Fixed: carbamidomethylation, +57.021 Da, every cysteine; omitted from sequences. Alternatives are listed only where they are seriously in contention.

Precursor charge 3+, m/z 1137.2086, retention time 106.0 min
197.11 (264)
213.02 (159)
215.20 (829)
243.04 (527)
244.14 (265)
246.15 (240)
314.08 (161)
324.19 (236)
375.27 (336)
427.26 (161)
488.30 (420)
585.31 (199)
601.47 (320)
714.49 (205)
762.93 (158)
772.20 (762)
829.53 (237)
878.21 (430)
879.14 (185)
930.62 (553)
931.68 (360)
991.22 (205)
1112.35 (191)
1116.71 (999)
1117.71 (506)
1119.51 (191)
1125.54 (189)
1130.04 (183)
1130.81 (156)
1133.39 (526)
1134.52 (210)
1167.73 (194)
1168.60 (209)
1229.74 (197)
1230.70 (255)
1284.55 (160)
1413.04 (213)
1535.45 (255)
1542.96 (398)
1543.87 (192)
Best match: EIVNESADFATHDPEPDPSELWTDILLEAR
Probability correct: 99%
Elemental formula: C150H225N37O54; Mass error: +1.2 ppm; Intensity explained: 69%; Bonds covered: 15 of 29; Protein match: Pyruvate dehydrogenase E1 component subunit alpha (pdhA, A0AAX3W968); Location: 319-348; Organism: Methylorubrum extorquens; Precursor neutral mass: 3408.604 Da; Residues whose order the peaks leave open: E1-I2, V3-E5, S6-A10, T11-D13, P14-E15, P16-D17, P18-E20, A29-R30
Annotation: 215.20 -> a2; 243.04 -> b2; 246.15 -> y2; 324.19 -> b3-H2O; 375.27 -> y3; 488.30 -> y4; 585.31 -> b5; 601.47 -> y5; 714.49 -> y6; 772.20 -> y13++; 829.53 -> y7; 878.21 -> y15++; 930.62 -> y8; 931.68 -> y8 M+1; 991.22 -> y17++; 1116.71 -> y9; 1117.71 -> y9 M+1; 1167.73 -> y20++; 1229.74 -> y10; 1413.04 -> y25++; 1542.96 -> y13; 1543.87 -> y13 M+1

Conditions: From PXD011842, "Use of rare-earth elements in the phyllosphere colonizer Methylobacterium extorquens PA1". The sample originates from Methylorubrum extorquens PA1. Experimental condition: strain: PA1; material: bacterial cells; setting: in planta (Arabidopsis thaliana phyllosphere). Protease for the digest: trypsin. For these measurements the instrument was Orbitrap Fusion and fragmentation was done by HCD. Low-resolution MS/MS; allow 0.5 m/z on fragment masses.